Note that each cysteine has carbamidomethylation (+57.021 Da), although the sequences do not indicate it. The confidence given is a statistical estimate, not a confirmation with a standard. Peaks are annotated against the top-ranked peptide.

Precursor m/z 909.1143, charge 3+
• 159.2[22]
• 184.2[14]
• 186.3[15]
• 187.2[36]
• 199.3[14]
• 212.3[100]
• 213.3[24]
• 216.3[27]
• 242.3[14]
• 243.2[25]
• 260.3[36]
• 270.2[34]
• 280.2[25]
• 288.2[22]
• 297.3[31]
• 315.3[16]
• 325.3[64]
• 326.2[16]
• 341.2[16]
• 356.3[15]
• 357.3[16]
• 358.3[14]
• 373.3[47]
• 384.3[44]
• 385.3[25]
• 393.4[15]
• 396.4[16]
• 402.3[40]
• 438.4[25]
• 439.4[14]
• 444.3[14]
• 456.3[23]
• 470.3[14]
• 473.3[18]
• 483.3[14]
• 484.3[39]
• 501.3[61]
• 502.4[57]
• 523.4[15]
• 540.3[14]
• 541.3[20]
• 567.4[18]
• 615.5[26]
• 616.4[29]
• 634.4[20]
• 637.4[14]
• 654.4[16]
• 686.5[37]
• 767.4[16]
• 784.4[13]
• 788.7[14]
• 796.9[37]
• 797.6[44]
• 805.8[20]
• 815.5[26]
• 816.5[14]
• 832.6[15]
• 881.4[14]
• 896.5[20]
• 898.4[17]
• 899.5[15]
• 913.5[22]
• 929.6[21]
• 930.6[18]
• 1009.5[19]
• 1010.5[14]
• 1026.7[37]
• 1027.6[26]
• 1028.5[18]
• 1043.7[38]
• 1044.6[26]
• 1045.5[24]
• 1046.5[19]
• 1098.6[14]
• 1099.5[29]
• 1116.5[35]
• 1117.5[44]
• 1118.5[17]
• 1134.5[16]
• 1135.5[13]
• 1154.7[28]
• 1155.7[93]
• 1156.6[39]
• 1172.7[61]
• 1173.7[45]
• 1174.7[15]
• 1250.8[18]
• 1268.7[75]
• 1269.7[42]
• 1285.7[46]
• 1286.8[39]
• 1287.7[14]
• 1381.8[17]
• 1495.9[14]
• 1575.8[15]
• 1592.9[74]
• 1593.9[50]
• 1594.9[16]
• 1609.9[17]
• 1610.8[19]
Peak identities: no ion series assigned
First choice: unidentified
Measured neutral mass: 2724.321 Da

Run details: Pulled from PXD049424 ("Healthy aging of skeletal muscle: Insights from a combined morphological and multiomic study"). This sample is of Homo sapiens origin. The sample: material: skeletal muscle biopsy; clinical group: healthy (no neuromuscular disorder); extract: whole tissue protein lysate, tryptic digest. Proteins were proteolysed with trypsin. Data were collected with HCD fragmentation on Orbitrap Fusion Lumos. Fragment tolerance: 0.5 m/z.